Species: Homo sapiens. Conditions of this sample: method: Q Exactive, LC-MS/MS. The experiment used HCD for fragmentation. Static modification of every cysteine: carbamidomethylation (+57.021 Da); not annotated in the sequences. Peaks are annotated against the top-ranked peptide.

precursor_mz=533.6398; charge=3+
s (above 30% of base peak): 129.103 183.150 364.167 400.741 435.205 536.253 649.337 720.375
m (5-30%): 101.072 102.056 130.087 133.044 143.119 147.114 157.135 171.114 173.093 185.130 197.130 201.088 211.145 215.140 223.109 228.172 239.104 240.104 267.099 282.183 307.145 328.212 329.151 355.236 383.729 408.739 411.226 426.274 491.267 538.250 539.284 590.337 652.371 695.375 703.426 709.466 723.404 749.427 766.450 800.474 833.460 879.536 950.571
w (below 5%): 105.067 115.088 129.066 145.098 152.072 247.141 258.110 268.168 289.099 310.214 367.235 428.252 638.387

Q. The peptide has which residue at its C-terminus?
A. Lysine (K)

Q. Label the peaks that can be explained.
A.
| m/z | ion |
|---|---|
| 147.114 | y1 +K |
| 307.145 | y2 +C |
| 364.167 | y3 +G |
| 435.205 | y4 +A |
| 536.253 | y5 +T |
| 649.337 | y6 +I |
| 720.375 | y7 +A |
| 833.460 | y8 +I |
| 228.172 | b2 +VK |
| 638.387 | b6 |
| 766.450 | b7 +Q |
| 383.729 | b7²⁺ |
| 879.536 | b8 +I |
| 950.571 | b9 +A |
| 129.103 | y1-H2O |
| 130.087 | y1-NH3 |
| 211.145 | b2-NH3 |
| 749.427 | b7-NH3 |
| 129.066 | internal AG |
| 145.098 | internal TA-CO |
| 157.135 | internal LA-CO |
| 173.093 | internal TA |
| 185.130 | internal LA |
| 197.130 | internal IT-H2O |
| 201.088 | internal AE |
| 215.140 | internal IT |
| 258.110 | internal EQ |
| 282.183 | internal PLA |
| 289.099 | internal AGC |
| 411.226 | internal PLAE |
| 426.274 | internal QIAI |
| 539.284 | internal PLAEQ |
| 652.371 | internal PLAEQI |
| 101.072 | imm Q |
| 102.056 | imm E |
| 133.044 | imm C(cam) |

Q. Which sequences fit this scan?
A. VKPLAEQIAITAGCK (prob. 99%)

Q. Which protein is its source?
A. Liver carboxylesterase 1 (CES1, P23141), residues 261 to 275.

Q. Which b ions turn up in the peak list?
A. b2, b6, b7, b8 and b9.

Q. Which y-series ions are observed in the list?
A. y1, y2, y3, y4, y5, y6, y7 and y8.